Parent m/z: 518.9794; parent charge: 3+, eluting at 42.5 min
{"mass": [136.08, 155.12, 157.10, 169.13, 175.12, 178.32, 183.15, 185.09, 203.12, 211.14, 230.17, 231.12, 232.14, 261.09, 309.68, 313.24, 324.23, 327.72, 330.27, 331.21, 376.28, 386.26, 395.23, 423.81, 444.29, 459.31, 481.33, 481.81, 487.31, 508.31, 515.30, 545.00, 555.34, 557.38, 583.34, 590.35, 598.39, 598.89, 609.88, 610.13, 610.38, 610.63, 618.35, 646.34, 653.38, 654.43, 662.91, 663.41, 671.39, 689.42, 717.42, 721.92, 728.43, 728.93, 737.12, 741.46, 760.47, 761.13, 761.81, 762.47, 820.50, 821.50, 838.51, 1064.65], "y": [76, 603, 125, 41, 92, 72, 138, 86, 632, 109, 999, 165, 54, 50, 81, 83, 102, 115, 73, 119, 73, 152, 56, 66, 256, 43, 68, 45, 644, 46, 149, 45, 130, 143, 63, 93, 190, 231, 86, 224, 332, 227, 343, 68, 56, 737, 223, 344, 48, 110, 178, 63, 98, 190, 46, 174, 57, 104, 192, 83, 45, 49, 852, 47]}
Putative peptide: VMEK[TMT6plex]PSPLLVGR
Confidence: 0.99
Molecular formula: C67[13C]4H124N17[15N]O18S; Bond coverage: 11 of 11
Fragment ions: 175.12 is y1 +R; 232.14 is y2 +G; 331.21 is y3 +V; 444.29 is y4 +L; 557.38 is y5 +L; 654.43 is y6 +P; 327.72 is y6^2; 741.46 is y7 +S; 838.51 is y8 +P; 598.39 is y9^2 +K[TMT6plex]; 662.91 is y10^2 +E; 728.43 is y11^2 +M; 231.12 is b2 +VM; 717.42 is b4 +EK[TMT6plex]; 820.50 is y8-H2O; 203.12 is a2; 689.42 is a4; 324.23 is internal PLL; 395.23 is internal PSPL; 508.31 is internal PSPLL; 618.35 is internal MEK[TMT6plex]; 671.39 is internal EK[TMT6plex]PS; 230.17 is cleaved tag; 598.89 is y9^2 M+1; 663.41 is y10^2 M+1

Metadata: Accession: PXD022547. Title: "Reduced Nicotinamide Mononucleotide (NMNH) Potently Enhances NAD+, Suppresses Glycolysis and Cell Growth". Organism of origin: Homo sapiens. The sample: material: cultured cells. Enzyme used for proteolysis: trypsin. Instrument used: Orbitrap Fusion Lumos. Fragmentation used: HCD.